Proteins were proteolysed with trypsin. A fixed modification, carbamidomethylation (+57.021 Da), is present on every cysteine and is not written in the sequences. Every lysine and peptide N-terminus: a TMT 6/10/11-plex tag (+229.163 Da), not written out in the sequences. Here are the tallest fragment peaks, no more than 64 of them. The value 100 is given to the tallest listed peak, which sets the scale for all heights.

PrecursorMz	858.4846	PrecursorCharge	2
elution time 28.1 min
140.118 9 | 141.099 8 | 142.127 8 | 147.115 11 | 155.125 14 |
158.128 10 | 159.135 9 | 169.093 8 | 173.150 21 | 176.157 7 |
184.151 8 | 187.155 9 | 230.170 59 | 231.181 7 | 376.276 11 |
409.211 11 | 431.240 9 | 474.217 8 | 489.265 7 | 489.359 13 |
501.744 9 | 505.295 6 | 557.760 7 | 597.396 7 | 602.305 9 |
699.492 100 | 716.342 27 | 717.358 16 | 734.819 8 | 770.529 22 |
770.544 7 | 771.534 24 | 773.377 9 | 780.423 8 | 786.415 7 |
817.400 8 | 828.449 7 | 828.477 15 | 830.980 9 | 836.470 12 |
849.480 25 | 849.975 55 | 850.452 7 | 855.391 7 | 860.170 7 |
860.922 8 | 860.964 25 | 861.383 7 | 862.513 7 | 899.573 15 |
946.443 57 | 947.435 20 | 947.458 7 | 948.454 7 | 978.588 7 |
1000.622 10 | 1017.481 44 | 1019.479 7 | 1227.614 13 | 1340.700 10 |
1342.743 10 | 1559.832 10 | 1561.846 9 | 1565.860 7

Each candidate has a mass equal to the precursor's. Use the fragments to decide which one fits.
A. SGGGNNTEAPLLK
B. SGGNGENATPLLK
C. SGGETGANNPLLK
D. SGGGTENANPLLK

The answer is A, SGGGNNTEAPLLK.

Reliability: secure
Annotation:
y_1 376.276
y_2 489.359
y_4 699.492
y_5 770.529
y_6 899.573
y_7 1000.622
y_11 1342.743
b_3 431.240
b_5 602.305
b_6 716.342
b_7 817.400
b_8 946.443
b_9 1017.481
b_11 1227.614
b_12 1340.700
precursor-H2O++ 849.480
precursor-NH3++ 849.975
intact tag 230.170